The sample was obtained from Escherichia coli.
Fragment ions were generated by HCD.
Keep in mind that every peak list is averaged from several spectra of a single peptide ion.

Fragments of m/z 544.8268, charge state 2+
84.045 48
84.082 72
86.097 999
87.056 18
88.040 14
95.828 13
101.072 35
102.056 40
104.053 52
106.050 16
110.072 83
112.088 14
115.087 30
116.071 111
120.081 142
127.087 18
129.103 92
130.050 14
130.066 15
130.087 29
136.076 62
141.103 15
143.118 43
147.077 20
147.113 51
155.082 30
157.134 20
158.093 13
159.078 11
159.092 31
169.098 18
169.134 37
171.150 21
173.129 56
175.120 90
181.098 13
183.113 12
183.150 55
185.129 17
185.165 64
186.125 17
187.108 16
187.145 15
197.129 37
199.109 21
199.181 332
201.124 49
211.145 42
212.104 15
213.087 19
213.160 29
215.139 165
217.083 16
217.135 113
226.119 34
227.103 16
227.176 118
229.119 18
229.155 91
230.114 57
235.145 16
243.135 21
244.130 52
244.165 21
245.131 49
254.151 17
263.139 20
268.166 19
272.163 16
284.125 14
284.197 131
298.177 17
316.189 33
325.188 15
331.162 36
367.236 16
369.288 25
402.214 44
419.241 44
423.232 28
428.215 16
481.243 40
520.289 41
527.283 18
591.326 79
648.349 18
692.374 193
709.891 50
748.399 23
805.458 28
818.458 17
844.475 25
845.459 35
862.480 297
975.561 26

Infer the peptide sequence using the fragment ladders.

A neutral mass of 1087.639 Da follows from the precursor at m/z 544.8268 with charge 2+.

y series (read from the C-terminus; start 19.018, water plus a proton):
y1 175.120: +156.102 = R
y3 419.241: +244.121 = a gap that may be F + P, or L/I + M (this step gives no order)
y4 520.289: +101.048 = T
y5 591.326: +71.037 = A
y6 692.374: +101.048 = T
y7 805.458: +113.084 = L/I
y8 862.480: +57.022 = G
y9 975.561: +113.081 = L/I
Delta (MH+ - last y): 113.09 = L/I

b ladder as read from the N-terminus, with a proton (1.007) as the base:
b2 227.176: +226.169 = a mass that would fit L/I + L/I
b3 284.197: +57.021 = G

Together the steps give LLGLTAT[gap 244.121]R, with each open stretch written as its mass. Any L could be I.

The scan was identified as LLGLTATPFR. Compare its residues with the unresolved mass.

244.121 Da is PF, whose residues add up to 244.121.
Peptide mass: 1087.639 Da (calculated).

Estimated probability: 99%
What each peak is: 86.097 Imm-L/I, 112.088 Imm-R-NH3, 120.081 Imm-F, 158.093 y1-NH3, 175.120 y1, 181.098 TP-H2O internal, 187.145 LT-CO internal, 197.129 LT-H2O internal, 199.109 TP internal, 199.181 a2, 215.139 LT internal, 217.135 PF-CO internal, 227.176 b2, 245.131 PF internal, 254.151 GLT-H2O internal, 272.163 GLT internal, 284.197 b3, 402.214 y3-NH3, 419.241 y3, 423.232 y8-NH3(2+), 520.289 y4, 591.326 y5, 692.374 y6, 805.458 y7, 844.475 y8-H2O, 845.459 y8-NH3, 862.480 y8, 975.561 y9